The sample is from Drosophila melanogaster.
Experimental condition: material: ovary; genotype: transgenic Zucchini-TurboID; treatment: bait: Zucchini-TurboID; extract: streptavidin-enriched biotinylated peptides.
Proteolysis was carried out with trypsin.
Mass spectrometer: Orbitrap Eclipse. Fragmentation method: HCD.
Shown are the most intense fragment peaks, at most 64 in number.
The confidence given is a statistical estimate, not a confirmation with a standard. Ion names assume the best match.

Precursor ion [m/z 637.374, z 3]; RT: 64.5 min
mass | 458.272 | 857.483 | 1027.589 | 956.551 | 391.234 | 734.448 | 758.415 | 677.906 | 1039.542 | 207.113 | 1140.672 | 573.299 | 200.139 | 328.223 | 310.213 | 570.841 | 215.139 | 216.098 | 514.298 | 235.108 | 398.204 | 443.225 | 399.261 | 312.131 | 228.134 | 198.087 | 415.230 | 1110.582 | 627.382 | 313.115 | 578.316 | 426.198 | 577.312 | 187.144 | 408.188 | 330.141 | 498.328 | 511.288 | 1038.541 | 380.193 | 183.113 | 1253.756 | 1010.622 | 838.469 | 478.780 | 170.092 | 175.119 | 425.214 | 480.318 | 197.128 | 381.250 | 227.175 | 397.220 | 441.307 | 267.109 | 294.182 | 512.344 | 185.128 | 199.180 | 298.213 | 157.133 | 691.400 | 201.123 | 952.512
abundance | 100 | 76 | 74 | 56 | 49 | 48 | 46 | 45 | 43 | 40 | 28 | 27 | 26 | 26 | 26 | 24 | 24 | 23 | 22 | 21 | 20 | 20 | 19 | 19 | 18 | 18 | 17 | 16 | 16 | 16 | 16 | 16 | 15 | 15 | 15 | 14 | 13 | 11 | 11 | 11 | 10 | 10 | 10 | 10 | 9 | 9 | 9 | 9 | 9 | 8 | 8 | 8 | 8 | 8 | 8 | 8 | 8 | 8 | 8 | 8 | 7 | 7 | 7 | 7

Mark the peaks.
internal LA-CO 157.133
y1 175.119
internal LA 185.128
internal IT-CO 187.144
internal PV 197.128
b3-H2O 198.087
internal II-CO 199.180
internal NI-CO 200.139
internal IT 215.139
b3 216.098
internal II 227.175
internal NI 228.134
internal LLA 298.213
internal IIT-H2O 310.213
b4-H2O 312.131
b4-NH3 313.115
internal IIT 328.223
b4 330.141
internal K[Carbamidomethyl]DP 398.204
internal TLLA 399.261
a5 415.230
b5-H2O 425.214
b5-NH3 426.198
internal IITL 441.307
b5 443.225
y4 458.272
y8(2+) 478.780
y9(2+) 514.298
y10(2+) 570.841
y5 573.299
y11(2+) 627.382
y12(2+) 677.906
y13(2+) 734.448
y6 758.415
y7 857.483
y8 956.551
y9 1027.589
y10 1140.672
y11 1253.756

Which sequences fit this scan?
GGTNIITLLAVVK[Carbamidomethyl]DPVSR
Estimated probability: 90%